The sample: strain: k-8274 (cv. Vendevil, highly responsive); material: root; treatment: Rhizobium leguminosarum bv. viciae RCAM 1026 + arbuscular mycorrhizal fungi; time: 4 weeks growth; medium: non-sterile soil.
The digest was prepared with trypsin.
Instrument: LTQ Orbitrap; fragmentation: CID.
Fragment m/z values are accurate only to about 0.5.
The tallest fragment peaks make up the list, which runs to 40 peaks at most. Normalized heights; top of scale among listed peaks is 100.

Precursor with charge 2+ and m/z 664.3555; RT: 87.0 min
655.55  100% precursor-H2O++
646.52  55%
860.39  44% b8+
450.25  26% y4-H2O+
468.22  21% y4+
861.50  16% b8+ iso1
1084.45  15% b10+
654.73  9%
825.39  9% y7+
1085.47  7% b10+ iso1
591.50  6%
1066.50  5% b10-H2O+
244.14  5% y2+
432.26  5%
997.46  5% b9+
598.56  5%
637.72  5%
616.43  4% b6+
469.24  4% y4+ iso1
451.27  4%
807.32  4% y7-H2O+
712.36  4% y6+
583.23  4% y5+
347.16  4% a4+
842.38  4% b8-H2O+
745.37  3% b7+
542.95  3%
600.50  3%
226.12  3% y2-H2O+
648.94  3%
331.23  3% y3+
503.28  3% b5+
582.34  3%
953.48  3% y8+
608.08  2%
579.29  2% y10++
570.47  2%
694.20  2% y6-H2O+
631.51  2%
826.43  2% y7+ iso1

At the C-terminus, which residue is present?
Lysine, i.e. K.

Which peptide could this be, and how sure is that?
LGGFKIEDHSPK (99%)

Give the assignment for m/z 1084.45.
The peak at m/z 1084.45 comes from b10+, that is, the first 10 residues (LGGFKIEDHS), charge 1+.

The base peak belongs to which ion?
m/z 655.55 = precursor-H2O++; the whole peptide after loss of water.

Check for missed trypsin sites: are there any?
Missed cleavages: 1; C-terminal to K5.